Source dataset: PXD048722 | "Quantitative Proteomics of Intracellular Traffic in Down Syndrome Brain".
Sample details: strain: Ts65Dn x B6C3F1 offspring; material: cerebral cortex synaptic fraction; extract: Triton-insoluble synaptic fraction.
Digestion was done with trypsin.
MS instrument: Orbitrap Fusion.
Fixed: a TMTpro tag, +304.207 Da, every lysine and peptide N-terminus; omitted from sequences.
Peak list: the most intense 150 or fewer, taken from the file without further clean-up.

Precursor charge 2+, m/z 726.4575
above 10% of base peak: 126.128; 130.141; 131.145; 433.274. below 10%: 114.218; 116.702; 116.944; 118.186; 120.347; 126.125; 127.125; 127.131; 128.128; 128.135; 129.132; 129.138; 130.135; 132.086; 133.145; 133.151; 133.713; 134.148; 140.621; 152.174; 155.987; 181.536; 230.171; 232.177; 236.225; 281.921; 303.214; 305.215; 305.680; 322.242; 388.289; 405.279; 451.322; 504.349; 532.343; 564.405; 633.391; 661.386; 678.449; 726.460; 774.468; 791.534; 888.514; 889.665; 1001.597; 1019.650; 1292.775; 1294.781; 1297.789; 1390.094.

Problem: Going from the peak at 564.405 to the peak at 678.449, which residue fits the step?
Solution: The match is asparagine (N): gap 114.044, residue mass 114.043.

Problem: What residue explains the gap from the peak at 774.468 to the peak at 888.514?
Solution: It works out to 114.046, which fits asparagine (N) (residue mass 114.043).

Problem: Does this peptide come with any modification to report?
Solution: No, none.

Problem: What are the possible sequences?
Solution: QVEINLK (very high, 99%)

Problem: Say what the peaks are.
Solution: 126.125 is reporter ion | 126.128 is reporter ion | 127.125 is reporter ion | 127.131 is reporter ion | 128.128 is reporter ion | 128.135 is reporter ion | 129.132 is reporter ion | 129.138 is reporter ion | 130.135 is reporter ion | 130.141 is reporter ion | 131.145 is reporter ion | 133.145 is reporter ion | 133.151 is reporter ion | 134.148 is reporter ion | 305.215 is cleaved tag | 405.279 is a1 | 433.274 is b1 | 451.322 is y1 | 504.349 is a2 | 532.343 is b2 | 564.405 is y2 | 633.391 is a3 | 661.386 is b3 | 678.449 is y3 | 726.460 is p++ | 774.468 is b4 | 791.534 is y4 | 888.514 is b5 | 1001.597 is b6 | 1019.650 is y6